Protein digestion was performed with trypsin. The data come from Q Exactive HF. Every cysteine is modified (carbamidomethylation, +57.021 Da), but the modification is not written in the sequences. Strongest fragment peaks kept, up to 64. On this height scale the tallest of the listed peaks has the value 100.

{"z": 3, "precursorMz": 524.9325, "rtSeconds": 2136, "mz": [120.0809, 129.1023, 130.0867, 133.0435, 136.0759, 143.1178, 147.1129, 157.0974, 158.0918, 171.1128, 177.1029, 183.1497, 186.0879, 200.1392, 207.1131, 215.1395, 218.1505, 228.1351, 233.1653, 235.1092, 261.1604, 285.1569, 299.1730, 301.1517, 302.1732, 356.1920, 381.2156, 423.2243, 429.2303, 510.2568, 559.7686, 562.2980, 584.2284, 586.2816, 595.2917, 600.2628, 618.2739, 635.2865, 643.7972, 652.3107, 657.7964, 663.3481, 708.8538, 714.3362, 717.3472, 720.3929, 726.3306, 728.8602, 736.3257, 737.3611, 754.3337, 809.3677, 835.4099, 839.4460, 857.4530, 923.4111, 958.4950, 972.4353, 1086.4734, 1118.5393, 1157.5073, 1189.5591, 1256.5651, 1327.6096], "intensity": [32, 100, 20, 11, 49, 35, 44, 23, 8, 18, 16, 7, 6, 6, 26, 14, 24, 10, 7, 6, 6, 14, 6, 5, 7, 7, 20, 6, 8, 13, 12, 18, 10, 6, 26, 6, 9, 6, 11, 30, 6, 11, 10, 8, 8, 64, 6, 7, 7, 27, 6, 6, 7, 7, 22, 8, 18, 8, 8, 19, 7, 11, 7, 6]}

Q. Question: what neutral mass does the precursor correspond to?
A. Evaluating 3 × (m/z − 1.00728) gives 1571.776 Da.

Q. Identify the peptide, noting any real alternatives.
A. VGLNACTHPIEYAK (confident, 99%)

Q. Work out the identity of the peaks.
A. 147.1129: y1, 218.1505: y2, 381.2156: y3, 510.2568: y4, 720.3929: y6, 857.4530: y7, 429.2303: y7²⁺, 958.4950: y8, 1118.5393: y9, 559.7686: y9²⁺, 1189.5591: y10, 595.2917: y10²⁺, 652.3107: y11²⁺, 708.8538: y12²⁺, 737.3611: y13²⁺, 157.0974: b2, 130.0867: y1-NH3, 200.1392: y2-H2O, 839.4460: y7-H2O, 586.2816: y10-H2O²⁺, 643.7972: y11-NH3²⁺, 129.1023: a2, 143.1178: internal GL-CO, 158.0918: internal NA-CO, 171.1128: internal GL, 186.0879: internal NA, 207.1131: internal YA-CO, 228.1351: internal LN, 235.1092: internal YA, 285.1569: internal GLN, 299.1730: internal LNA, 356.1920: internal GLNA, 133.0435: immonium C(cam), 136.0759: immonium Y

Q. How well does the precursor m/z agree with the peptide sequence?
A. m/z calculated: 524.9328. Resulting error: -0.6 ppm.

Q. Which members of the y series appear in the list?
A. y1, y2, y3, y4, y6, y7, y8, y9, y10, y11, y12 and y13.

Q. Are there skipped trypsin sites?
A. Missed sites: 0.

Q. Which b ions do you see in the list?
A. b2.